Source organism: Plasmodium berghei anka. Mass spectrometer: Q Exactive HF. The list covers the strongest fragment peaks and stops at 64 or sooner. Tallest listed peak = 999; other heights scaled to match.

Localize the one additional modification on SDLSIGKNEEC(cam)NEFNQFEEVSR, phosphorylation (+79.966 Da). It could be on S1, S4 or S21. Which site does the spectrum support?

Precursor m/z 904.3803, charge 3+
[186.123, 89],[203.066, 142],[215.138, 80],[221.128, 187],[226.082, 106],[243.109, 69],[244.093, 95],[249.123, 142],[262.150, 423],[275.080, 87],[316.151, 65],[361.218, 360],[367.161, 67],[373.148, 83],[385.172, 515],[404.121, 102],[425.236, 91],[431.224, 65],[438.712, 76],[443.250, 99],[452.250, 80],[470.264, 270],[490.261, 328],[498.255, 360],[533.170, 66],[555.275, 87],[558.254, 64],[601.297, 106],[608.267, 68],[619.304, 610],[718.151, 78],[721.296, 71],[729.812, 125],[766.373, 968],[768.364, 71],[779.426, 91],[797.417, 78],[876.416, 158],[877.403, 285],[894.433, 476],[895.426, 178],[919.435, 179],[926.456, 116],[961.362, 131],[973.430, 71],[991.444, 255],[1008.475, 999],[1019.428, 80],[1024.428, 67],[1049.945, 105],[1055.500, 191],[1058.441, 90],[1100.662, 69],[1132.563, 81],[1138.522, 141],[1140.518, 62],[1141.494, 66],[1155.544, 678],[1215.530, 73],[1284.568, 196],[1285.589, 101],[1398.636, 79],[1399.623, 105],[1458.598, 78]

The site is S4: SDLS(ph)IGKNEEC(cam)NEFNQFEEVSR. The modification must be on S4, not on S1, to fit b2 at 203.066 and b3 at 316.151. Ion evidence (y6 at 766.373, y8 at 1008.475 and y9 at 1155.544) fits S4, not S21.

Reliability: very strong, 98%
Fragment assignments:
262.150: y2
361.218: y3
490.261: y4
619.304: y5
766.373: y6
894.433: y7
1008.475: y8
1155.544: y9
1284.568: y10
1398.636: y11
1058.441: y17²⁺
203.066: b2
316.151: b3
1024.428: b9
601.297: y5-H2O
876.416: y7-H2O
438.712: y7-H2O²⁺
991.444: y8-NH3
1138.522: y9-NH3
1049.945: y17-NH3²⁺
385.172: b4-H3PO4
498.255: b5-H3PO4
555.275: b6-H3PO4
797.417: b8-H3PO4
926.456: b9-H3PO4
1055.500: b10-H3PO4
1215.530: b11-H3PO4
608.267: b11-H3PO4²⁺
1458.598: b13-H3PO4
729.812: b13-H3PO4²⁺
186.123: int GK
226.082: int NE-H2O
243.109: int NQ
244.093: int NE
275.080: int C(cam)N
404.121: int EC(cam)N
533.170: int NEEC(cam)
895.426: y7 M+1
1285.589: y10 M+1
1399.623: y11 M+1